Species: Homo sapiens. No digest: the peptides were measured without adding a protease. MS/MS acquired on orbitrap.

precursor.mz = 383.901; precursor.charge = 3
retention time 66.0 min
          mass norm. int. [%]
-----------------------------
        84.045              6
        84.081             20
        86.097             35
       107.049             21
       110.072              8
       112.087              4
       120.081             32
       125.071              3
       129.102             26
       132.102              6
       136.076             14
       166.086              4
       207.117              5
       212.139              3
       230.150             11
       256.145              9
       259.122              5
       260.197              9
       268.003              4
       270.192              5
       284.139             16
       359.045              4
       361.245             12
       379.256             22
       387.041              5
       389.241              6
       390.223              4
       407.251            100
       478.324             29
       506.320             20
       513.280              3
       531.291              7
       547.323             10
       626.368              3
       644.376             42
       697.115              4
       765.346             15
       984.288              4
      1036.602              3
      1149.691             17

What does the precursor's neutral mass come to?
A neutral mass of 1148.681 Da follows from (m/z − 1.00728) × 3.

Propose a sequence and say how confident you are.
RIHVPWTKL
P(correct): 99%

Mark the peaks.
132.102 [y1] | 260.197 [y2] | 361.245 [y3] | 547.323 [y4] | 644.376 [y5] | 270.192 [b2] | 407.251 [b3] | 506.320 [b4] | 626.368 [y5-H2O] | 389.241 [b3-H2O] | 390.223 [b3-NH3] | 379.256 [a3] | 478.324 [a4] | 1149.691 [parent] | 212.139 [internal TK-H2O] | 230.150 [internal TK] | 256.145 [internal PW-CO] | 284.139 [internal PW] | 513.280 [internal PWTK] | 84.081 [immonium K-NH3] | 86.097 [immonium L/I] | 110.072 [immonium H] | 112.087 [immonium R-NH3]

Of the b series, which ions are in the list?
b2, b3 and b4.

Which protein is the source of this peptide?
Intermembrane lipid transfer protein VPS13B (VPS13B, Q7Z7G8), residues 66 to 74.

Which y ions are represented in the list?
y1, y2, y3, y4 and y5.